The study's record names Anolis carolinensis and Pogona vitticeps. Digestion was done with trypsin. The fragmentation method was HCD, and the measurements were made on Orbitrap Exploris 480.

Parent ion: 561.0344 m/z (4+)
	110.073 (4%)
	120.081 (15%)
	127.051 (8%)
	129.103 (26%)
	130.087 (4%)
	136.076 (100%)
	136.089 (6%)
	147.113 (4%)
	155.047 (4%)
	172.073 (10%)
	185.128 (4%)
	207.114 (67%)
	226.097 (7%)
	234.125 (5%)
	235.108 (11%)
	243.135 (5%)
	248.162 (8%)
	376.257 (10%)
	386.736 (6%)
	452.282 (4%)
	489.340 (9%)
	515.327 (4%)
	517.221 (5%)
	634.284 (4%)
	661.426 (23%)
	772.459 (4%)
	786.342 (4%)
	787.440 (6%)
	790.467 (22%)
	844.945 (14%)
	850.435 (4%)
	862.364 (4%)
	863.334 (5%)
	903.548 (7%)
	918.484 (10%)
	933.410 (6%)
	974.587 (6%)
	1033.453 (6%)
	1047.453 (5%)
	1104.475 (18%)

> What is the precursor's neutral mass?
Applying (m/z − 1.00728) × 4 yields 2240.108 Da.

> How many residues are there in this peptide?
Number of residues: 21.

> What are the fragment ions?
y(1) = 147.113, y(2) = 248.162, y(3) = 376.257, y(4) = 489.340, y(6) = 661.426, y(7) = 790.467, y(8) = 903.548, y(8)²⁺ = 452.282, y(9) = 974.587, y(15)²⁺ = 787.440, y(16)²⁺ = 844.945, y(17)²⁺ = 918.484, b(2) = 235.108, y(1)-H2O = 129.103, y(1)-NH3 = 130.087, y(7)-H2O = 772.459, y(7)-H2O²⁺ = 386.736, a(2) = 207.114, GN internal = 172.073, AL internal = 185.128, LE internal = 243.135, imm F = 120.081, imm Y = 136.076

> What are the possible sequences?
AYGNFDADRDAAALETAIKTK, probability 0.99

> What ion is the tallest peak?
The peak at m/z 136.076 comes from imm Y, that is, the immonium ion of tyrosine.